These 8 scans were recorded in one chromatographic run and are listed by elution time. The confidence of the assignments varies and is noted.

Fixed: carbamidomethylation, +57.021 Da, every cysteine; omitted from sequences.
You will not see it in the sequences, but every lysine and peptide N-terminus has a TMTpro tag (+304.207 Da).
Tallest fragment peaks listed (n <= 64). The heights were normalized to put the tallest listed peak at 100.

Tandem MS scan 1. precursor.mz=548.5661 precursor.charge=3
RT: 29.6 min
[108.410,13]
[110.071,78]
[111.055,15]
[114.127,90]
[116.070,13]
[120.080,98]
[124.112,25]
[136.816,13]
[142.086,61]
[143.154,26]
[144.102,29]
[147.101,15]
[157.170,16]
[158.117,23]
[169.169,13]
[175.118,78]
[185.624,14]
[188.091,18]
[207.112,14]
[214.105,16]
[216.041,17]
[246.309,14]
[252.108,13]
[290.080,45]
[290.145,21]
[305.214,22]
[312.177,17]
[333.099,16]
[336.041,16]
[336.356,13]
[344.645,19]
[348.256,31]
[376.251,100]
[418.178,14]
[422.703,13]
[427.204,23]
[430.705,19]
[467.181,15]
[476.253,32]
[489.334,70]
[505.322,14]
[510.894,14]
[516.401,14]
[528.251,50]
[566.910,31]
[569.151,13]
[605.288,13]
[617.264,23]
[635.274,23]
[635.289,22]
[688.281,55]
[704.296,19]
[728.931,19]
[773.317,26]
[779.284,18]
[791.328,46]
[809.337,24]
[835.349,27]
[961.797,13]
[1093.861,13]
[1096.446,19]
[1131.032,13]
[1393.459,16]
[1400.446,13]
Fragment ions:
y1 +R	175.118
y2 +D	290.145
y3 +H	427.204
y3 2+	214.105
y4 +T	528.251
y5 +C	688.281
y5 2+	344.645
y6 +F	835.349
y6 2+	418.178
y9 +SSS	1096.446
b2 +Y(+79.97)S	635.274
b4 +SS	809.337
b2-H2O	617.264
b3-H2O	704.296
b4-H2O	791.328
immonium H	110.071
immonium F	120.080
immonium Y(ph)	216.041
whole tag	305.214
Best hit: Y(+79.97)SSSFCTHDR
Estimated confidence: 0.99
Theoretical neutral mass: 1642.6772 Da
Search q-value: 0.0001
Protein's organism: Homo sapiens

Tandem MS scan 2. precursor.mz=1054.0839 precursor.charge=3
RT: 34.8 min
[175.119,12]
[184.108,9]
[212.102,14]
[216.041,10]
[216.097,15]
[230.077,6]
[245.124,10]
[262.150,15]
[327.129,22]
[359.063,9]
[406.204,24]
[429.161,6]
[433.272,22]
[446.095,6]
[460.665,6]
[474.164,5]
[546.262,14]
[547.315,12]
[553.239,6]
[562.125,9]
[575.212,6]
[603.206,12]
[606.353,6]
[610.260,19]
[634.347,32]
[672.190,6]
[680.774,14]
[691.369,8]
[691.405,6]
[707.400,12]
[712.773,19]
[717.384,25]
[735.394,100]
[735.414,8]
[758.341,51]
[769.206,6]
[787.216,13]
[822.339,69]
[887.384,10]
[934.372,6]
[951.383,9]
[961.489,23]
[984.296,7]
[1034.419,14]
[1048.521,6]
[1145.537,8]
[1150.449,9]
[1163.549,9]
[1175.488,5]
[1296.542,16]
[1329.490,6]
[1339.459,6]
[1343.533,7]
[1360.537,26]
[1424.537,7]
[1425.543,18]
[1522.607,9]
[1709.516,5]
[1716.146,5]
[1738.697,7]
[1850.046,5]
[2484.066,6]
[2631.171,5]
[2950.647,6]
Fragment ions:
y1 +R	175.119
y2 +S	262.150
y4 +GS	406.204
y5 +M(+15.99)	553.239
y6 +G	610.260
y8 +PD	822.339
y9 +E	951.383
y13	1424.537
y13 2+	712.773
b1 +Q	433.272
b2 +N	547.315
b3 +S	634.347
b4 +T	735.394
b6 +PE	961.489
b7 +S	1048.521
b8 +D	1163.549
y2-NH3	245.124
y6-CH4SO	546.262
y8-CH4SO	758.341
y9-CH4SO	887.384
y10-CH4SO	1034.419
y13-CH4SO	1360.537
y13-CH4SO 2+	680.774
b4-H2O	717.384
b8-H2O	1145.537
a3	606.353
a4	707.400
int PN-CO	184.108
int PN	212.102
int NT	216.097
int DN	230.077
int PND	327.129
int DY(+79.97)	359.063
int PESD	429.161
int SDY(+79.97)	446.095
int PNDM(+15.99)	474.164
int PNDM(+15.99)E	603.206
int PESDY(+79.97)	672.190
int PESDY(+79.97)D	787.216
immonium Y(ph)	216.041
Best hit: QNSTPESDY(+79.97)DNTPNDM(+15.99)EPDGM(+15.99)GSSR
Estimated confidence: 0.75
Other possibilities: QNSTPESDYDNT(+79.97)PNDM(+15.99)EPDGM(+15.99)GSSR 0.25
Same sequence; the site is what is uncertain.
Protein's organism: Homo sapiens

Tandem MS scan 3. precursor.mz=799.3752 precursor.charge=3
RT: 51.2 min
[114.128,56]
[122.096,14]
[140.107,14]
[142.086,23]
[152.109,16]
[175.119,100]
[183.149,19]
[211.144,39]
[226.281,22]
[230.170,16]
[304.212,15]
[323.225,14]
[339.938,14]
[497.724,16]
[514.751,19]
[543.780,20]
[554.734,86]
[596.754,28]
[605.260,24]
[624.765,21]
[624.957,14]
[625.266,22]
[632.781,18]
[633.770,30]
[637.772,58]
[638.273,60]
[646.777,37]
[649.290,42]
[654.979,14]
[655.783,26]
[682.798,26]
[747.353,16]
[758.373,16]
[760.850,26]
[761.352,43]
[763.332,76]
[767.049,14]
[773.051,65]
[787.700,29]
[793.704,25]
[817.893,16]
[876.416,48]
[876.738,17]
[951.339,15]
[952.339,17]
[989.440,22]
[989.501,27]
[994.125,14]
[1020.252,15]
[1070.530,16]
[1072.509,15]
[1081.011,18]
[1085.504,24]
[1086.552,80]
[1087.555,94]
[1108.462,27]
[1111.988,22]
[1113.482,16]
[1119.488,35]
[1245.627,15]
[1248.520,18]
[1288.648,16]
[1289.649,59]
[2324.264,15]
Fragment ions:
y1 +R	175.119
y6	649.290
y7 +N	763.332
y8 +L	876.416
y9 +L	989.501
y10 +P	1086.552
y10 2+	543.780
y12 +TT	1288.648
b6	1108.462
b6 2+	554.734
b7 2+ +T	605.260
b8 2+ +T	655.783
b10 2+ +PL	760.850
b8-H2O 2+	646.777
precursor-NH3 3+	793.704
b10 2+ isotope	761.352
y10 isotope	1087.555
Best hit: DRY(+79.97)SSDTTPLLNGSSQDR
Estimated confidence: 0.90
Theoretical neutral mass: 2395.0978 Da
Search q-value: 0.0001
Protein's organism: Homo sapiens

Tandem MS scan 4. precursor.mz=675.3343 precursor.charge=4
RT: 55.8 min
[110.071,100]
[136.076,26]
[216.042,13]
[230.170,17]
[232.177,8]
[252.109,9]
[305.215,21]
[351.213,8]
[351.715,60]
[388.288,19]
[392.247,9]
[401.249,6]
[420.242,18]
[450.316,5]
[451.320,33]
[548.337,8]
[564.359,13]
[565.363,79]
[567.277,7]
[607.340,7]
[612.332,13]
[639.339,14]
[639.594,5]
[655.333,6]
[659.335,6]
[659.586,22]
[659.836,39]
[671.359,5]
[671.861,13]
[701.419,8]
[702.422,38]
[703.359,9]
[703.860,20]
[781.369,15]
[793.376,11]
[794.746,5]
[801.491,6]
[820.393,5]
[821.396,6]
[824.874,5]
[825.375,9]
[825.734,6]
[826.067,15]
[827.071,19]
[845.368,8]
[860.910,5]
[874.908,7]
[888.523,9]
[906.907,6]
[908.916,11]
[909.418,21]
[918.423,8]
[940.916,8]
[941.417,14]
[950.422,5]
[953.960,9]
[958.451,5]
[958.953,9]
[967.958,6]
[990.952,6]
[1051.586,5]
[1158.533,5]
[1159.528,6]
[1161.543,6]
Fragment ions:
y1 +K	451.320
y2 +N	565.363
y3 +H	702.422
y3 2+	351.715
b1 +D	420.242
y2-NH3	548.337
a1	392.247
int HN	252.109
immonium H	110.071
immonium Y	136.076
immonium Y(ph)	216.042
whole tag	305.215
Best hit: DFGIS(+79.97)GFRFGALY(+79.97)THNK
Estimated confidence: 0.85
Theoretical neutral mass: 2697.3003 Da
Protein's organism: Homo sapiens

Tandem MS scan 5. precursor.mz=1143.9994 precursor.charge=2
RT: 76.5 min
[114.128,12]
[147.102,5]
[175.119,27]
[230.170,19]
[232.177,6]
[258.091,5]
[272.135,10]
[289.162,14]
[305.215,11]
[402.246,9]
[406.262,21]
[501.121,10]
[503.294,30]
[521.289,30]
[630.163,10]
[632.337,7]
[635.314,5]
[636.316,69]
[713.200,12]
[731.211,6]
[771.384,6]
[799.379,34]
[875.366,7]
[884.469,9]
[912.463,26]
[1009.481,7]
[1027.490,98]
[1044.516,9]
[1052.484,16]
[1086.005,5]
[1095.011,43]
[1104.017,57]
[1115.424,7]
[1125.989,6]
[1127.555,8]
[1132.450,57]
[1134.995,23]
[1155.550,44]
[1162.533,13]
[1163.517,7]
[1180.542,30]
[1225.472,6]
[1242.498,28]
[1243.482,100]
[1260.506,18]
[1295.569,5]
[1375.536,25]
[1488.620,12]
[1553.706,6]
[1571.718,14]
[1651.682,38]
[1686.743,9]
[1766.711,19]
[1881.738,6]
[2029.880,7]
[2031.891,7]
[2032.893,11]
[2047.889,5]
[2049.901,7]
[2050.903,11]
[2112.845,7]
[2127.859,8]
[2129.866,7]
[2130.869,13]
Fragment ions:
y1 +R	175.119
y2 +N	289.162
y3 +I	402.246
y4 +T	503.294
y5 +E	632.337
y6 +Y(+79.97)	875.366
y8 +PC	1132.450
y9 +Q	1260.506
y10 +D	1375.536
y11 +L	1488.620
y12 +Y	1651.682
y13 +D	1766.711
y14 +D	1881.738
b1 +T	406.262
b2 +D	521.289
b3 +D	636.316
b4 +Y	799.379
b5 +L	912.463
b6 +D	1027.490
b7 +Q	1155.550
y2-NH3	272.135
y8-NH3	1115.424
y9-H2O	1242.498
y9-NH3	1243.482
b6-H2O	1009.481
a4	771.384
a5	884.469
a7	1127.555
precursor-H3PO4 2+	1095.011
precursor-H2O 2+	1134.995
int PC	258.091
int PCY(+79.97)	501.121
int PCY(+79.97)E	630.163
int PCY(+79.97)ET	731.211
whole tag	305.215
Best hit: TDDYLDQPCY(+79.97)ETINR
Estimated confidence: 0.99
Theoretical neutral mass: 2285.9836 Da
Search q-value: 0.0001
Protein's organism: Homo sapiens

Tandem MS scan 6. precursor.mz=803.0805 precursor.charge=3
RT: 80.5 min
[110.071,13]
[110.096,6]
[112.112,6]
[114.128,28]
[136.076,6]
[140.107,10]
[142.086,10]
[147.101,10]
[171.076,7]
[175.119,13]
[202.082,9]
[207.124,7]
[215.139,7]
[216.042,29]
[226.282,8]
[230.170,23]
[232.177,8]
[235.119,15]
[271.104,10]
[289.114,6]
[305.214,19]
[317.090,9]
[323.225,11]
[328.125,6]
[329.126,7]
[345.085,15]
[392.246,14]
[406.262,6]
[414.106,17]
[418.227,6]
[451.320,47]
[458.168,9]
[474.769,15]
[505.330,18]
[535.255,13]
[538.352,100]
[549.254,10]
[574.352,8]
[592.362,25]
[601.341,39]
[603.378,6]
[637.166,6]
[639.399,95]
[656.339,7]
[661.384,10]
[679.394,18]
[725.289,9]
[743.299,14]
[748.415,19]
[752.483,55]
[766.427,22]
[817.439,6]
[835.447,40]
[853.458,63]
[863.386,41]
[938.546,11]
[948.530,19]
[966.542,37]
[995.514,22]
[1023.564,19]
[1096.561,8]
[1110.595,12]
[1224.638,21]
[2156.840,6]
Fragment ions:
y1 +K	451.320
y2 +S	538.352
y3 +T	639.399
y4 +L	752.483
y5 +Y(+79.97)	995.514
y6 +T	1096.561
b1 +S	392.246
b2 +L	505.330
b3 +S	592.362
b4 +S	679.394
b5 +S	766.427
b6 +S	853.458
b7 +I	966.542
b8 +G	1023.564
b9 +S	1110.595
b10 +N	1224.638
b3-H2O	574.352
b4-H2O	661.384
b5-H2O	748.415
b6-H2O	835.447
b7-H2O	948.530
a7	938.546
int SN	202.082
int LT	215.139
int SNS-H2O	271.104
int SNS	289.114
int TY(+79.97)-CO	317.090
int TY(+79.97)	345.085
int TY(+79.97)L	458.168
immonium Y	136.076
immonium Y(ph)	216.042
whole tag	305.214
Best hit: SLSSSSIGSNSTY(+79.97)LTSK
Estimated confidence: 0.99
Theoretical neutral mass: 2406.2176 Da
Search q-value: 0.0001
Protein's organism: Homo sapiens

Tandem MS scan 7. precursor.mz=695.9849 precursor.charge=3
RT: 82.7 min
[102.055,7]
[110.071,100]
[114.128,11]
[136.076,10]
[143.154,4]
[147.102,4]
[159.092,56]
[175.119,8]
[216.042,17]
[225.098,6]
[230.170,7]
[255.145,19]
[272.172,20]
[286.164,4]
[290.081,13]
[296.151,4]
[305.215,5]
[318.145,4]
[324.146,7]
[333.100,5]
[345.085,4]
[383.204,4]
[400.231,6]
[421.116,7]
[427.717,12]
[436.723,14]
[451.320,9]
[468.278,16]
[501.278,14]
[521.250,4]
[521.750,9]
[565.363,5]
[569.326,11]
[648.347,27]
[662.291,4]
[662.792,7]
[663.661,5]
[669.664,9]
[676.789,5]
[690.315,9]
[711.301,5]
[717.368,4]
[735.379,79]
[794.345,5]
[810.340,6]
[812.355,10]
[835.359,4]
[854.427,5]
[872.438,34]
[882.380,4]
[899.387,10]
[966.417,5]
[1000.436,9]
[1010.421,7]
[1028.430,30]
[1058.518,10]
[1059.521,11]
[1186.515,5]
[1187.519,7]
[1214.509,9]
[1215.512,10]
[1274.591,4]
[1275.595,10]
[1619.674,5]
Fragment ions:
y1 +R	175.119
y2 +P	272.172
y3 +Q	400.231
y4 +T	501.278
y5 +F	648.347
y6 +S	735.379
y7 +H	872.438
y7 2+	436.723
y8 +W	1058.518
y10 +SE	1274.591
b1 +Y	468.278
b2 +T	569.326
b3 +Y(+79.97)	812.355
b4 +S	899.387
b5 +E	1028.430
b6 +W	1214.509
y2-NH3	255.145
y3-NH3	383.204
y6-H2O	717.368
y7-H2O	854.427
y7-H2O 2+	427.717
y8-NH3 2+	521.250
b3-H2O	794.345
b5-H2O	1010.421
a5	1000.436
a6	1186.515
precursor-NH3 3+	690.315
int HS	225.098
int WH-CO	296.151
int WH	324.146
int TY(+79.97)	345.085
immonium E	102.055
immonium H	110.071
immonium Y	136.076
immonium W	159.092
immonium Y(ph)	216.042
whole tag	305.215
y8 isotope	1059.521
a6 isotope	1187.519
b6 isotope	1215.512
Best hit: YTY(+79.97)SEWHSFTQPR
Estimated confidence: 0.99
Theoretical neutral mass: 2084.9318 Da
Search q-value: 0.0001

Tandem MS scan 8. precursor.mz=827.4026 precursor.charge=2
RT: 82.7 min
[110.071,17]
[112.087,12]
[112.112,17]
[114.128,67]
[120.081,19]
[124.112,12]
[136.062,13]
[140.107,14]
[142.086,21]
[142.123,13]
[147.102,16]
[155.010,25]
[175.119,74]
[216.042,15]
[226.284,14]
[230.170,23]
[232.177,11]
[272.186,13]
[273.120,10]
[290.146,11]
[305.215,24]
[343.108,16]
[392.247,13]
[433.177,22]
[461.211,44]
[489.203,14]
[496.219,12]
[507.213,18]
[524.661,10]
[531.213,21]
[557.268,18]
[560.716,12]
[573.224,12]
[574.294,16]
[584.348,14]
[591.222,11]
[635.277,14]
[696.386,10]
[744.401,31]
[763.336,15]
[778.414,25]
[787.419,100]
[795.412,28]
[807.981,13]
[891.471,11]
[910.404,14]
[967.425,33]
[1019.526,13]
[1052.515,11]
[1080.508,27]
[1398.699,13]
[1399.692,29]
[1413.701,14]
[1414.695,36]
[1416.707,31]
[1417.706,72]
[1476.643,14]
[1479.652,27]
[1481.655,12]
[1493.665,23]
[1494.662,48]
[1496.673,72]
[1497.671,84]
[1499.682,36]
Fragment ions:
y1 +R	175.119
y2 +D	290.146
y4 +GN	461.211
y5 +I	574.294
y7 +GI	744.401
y8 +F	891.471
y9 +Q	1019.526
b1 +S	392.247
b2 +Y(+79.97)	635.277
b3 +Q	763.336
b4 +F	910.404
b5 +G	967.425
b6 +I	1080.508
y2-NH3	273.120
y5-NH3	557.268
a6	1052.515
precursor-H3PO4 2+	778.414
immonium R-NH3	112.087
immonium F	120.081
immonium Y(ph)	216.042
whole tag	305.215
Best hit: SY(+79.97)QFGIIGNDR
Estimated confidence: 0.99
Theoretical neutral mass: 1652.7884 Da
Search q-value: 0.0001
Protein's organism: Homo sapiens

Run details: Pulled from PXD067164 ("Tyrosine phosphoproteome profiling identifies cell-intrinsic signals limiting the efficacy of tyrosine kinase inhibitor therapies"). The sample is from Homo sapiens. Urea lysis, reduction/alkylation, trypsin digestion, C18 desalting, TMTpro labelling and pooling, anti-phosphotyrosine (4G10, PT-66) immunoprecipitation plus Fe-NTA enrichment; 140-min C18 nanoLC gradient, DDA on Orbitrap Exploris 480. Conditions of this sample: material: cultured cancer cells; medium: RPMI-1640 with 10% FBS; extract: phosphotyrosine peptide immunoprecipitation then Fe-NTA enrichment. The protein sample was treated with trypsin for digestion. Mass spectrometer: Orbitrap Exploris 480. Fragmentation method: HCD.